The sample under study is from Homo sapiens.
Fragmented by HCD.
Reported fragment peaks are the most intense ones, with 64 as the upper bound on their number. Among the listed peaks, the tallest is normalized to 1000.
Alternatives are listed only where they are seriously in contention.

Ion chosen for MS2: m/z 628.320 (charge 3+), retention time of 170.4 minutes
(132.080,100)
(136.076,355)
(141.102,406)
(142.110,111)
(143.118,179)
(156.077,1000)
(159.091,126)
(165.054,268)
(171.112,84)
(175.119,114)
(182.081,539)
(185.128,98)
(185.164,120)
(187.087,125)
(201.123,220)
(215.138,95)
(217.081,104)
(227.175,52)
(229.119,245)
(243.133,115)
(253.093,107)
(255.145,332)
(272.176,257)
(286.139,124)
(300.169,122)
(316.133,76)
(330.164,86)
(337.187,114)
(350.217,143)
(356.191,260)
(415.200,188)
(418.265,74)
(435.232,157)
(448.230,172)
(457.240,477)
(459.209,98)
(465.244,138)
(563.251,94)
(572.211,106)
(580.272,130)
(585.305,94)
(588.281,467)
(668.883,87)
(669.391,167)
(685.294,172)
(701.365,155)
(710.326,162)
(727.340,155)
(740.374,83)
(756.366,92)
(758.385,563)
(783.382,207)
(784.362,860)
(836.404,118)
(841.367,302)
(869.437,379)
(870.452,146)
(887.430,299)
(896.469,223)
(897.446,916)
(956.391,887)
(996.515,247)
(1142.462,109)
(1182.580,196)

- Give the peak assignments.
  y1 +H: 156.077
y2 +V: 255.145
y3 +T: 356.191
y4 +T: 457.240
y5 +M: 588.281
y6 +L: 701.365
y7 +G: 758.385
y8 +E: 887.430
b3 +VIH: 350.217
b4 +D: 465.244
b5 +N[Deamidated]: 580.272
b6 +F: 727.340
b7 +G: 784.362
b8 +I: 897.446
b9 +V: 996.515
b11 +EG: 1182.580
y7-H2O: 740.374
b5-NH3: 563.251
a2: 185.164
a7: 756.366
internal-GI-CO: 143.118
internal-GI: 171.112
internal-TV: 201.123
internal-VE: 229.119
internal-HD: 253.093
internal-VEG: 286.139

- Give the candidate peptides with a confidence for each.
  VIHDN[Deamidated]FGIVEGLMTTVH
Est. probability: 99%
Could also be: -